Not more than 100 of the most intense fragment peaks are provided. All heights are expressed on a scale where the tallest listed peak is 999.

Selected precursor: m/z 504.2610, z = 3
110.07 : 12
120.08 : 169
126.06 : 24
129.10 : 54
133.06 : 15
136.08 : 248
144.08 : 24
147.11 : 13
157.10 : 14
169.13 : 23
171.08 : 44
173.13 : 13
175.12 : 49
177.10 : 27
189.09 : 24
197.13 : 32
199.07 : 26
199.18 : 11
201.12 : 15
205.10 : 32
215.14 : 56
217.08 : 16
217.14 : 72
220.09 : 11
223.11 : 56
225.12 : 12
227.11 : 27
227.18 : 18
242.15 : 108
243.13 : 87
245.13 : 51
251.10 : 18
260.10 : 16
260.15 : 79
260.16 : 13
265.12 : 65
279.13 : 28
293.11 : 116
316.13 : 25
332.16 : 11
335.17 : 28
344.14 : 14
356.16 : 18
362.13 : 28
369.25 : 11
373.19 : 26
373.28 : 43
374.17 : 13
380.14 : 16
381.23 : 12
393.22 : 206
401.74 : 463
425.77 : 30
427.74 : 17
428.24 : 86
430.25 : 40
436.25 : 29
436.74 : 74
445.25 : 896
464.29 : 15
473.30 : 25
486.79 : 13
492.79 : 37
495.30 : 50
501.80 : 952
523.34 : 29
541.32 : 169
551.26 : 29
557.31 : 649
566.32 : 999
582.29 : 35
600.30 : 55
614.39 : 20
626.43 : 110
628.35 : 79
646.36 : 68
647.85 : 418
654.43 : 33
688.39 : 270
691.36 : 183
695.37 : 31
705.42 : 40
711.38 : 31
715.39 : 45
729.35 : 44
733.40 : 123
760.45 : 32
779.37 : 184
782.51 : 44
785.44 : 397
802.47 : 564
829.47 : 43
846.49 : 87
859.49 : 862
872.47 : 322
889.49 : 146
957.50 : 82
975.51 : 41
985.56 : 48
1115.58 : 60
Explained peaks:
175.12  y1
705.42  y5
802.47  y6
401.74  y6 2+
501.80  y8 2+
566.32  y9 2+
647.85  y10 2+
691.36  y11 2+
217.08  b2
380.14  b3
428.24  y3-NH3
541.32  y4-NH3
688.39  y5-NH3
785.44  y6-NH3
393.22  y6-NH3 2+
872.47  y7-NH3
436.25  y7-H2O 2+
436.74  y7-NH3 2+
985.56  y8-NH3
492.79  y8-H2O 2+
557.31  y9-H2O 2+
199.07  b2-H2O
362.13  b3-H2O
189.09  a2
173.13  int IS-CO
201.12  int IS
215.14  int EI-CO
223.11  int SY-CO
225.12  int EI-H2O
243.13  int EI
245.13  int PF
251.10  int SY
265.12  int YE-CO
293.11  int YE
332.16  int SPF
628.35  int PFINR
120.08  imm. F
136.08  imm. Y
Top candidate: ESYEISPFINRR
Assignment confidence: very strong, 99%
Not ruled out: none close
Molecular formula: C67H103N19O21
Precursor error: +2.4 ppm
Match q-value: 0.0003
Order not shown by the fragments: I5-S6, F8-R11

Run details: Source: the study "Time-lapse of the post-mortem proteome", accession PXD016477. Sample species: Mus musculus. Dentaries cleaned, crushed, HCl-demineralised; pellet resuspended in ammonium bicarbonate/DTT/urea, trypsin digested; nano-LC C18 120 min gradient on Q Exactive, DDA top-10, label-free spectral counting. Experimental condition: strain: CBB6F1; material: mandible (dentary); genotype: wild type; treatment: post-mortem at 21 °C; time: 24 h post-mortem. Proteolysis was carried out with trypsin. Tandem mass spectra were obtained on Q Exactive.